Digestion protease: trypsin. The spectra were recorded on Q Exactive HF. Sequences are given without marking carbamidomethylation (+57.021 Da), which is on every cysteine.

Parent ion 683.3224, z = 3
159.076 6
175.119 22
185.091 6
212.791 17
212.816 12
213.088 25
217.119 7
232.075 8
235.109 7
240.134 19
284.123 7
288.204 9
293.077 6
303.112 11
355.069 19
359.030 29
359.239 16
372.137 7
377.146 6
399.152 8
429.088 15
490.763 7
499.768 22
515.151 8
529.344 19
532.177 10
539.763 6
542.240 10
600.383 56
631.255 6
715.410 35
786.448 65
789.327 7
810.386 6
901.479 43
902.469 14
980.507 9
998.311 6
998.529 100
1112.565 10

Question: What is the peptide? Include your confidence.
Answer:
  GTVCAANDFNPDADAK[+42.0106]ALR (0.99)

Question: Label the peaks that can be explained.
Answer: 159.076 b2, 175.119 y1, 185.091 int(PD-CO), 213.088 int(PD), 232.075 int(CA), 240.134 b3-H2O, 284.123 int(PDA), 288.204 y2, 303.112 int(CAA), 359.239 y3, 377.146 int(NDF), 399.152 int(PDAD), 490.763 y9-H2O++, 499.768 y9++, 529.344 y4, 542.240 b6-H2O, 600.383 y5, 715.410 y6, 786.448 y7, 789.327 b8, 901.479 y8, 980.507 y9-H2O, 998.529 y9, 1112.565 y10